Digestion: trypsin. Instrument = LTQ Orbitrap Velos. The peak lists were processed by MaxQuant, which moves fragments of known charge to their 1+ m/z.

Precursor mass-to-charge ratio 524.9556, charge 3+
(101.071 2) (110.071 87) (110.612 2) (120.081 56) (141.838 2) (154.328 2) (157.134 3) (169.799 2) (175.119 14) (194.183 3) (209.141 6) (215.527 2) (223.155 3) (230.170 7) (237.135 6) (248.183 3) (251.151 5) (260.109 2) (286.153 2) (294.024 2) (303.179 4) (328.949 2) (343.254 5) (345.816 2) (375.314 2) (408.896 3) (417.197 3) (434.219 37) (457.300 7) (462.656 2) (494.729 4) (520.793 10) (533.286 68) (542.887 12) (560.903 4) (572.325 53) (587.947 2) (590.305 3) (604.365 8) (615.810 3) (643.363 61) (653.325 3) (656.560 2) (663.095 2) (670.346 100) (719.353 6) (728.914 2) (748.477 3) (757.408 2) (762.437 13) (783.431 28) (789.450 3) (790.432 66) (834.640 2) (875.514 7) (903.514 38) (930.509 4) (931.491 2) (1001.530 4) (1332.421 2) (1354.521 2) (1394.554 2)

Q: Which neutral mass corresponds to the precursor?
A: Neutral mass = 3 × (m/z − 1.00728) = 1571.845 Da.

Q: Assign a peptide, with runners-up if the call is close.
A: (tmt)-INDAFLHVMQR
Assignment confidence: near certain

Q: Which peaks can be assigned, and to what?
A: y5 (670.35); Imm-H (110.07); y4 (533.29); b5 (790.43); b4 (643.36); Imm-F (120.08); b3 (572.33); b6 (903.51); y3 (434.22); y6 (783.43); y1 (175.12); a5 (762.44); b7++ (520.79); tag ion (230.17); b2 (457.30); int. HV (237.14); int. HV-CO (209.14); int. LH (251.15); b1 (343.25); y2 (303.18); y7 (930.51); y8 (1001.53); int. LH-CO (223.16); y5-NH3 (653.33); y10++ (615.81); Imm-Q (101.07); y2-NH3 (286.15); int. MQ (260.11)

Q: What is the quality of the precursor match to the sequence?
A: The calculated m/z is 524.9555, so the error is +0.3 ppm.

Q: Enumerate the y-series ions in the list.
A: y1, y2, y3, y4, y5, y6, y7, y8 and y10.

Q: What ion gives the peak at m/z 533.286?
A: At m/z 533.286: y4, corresponding to the last 4 residues (VMQR), charge 1+.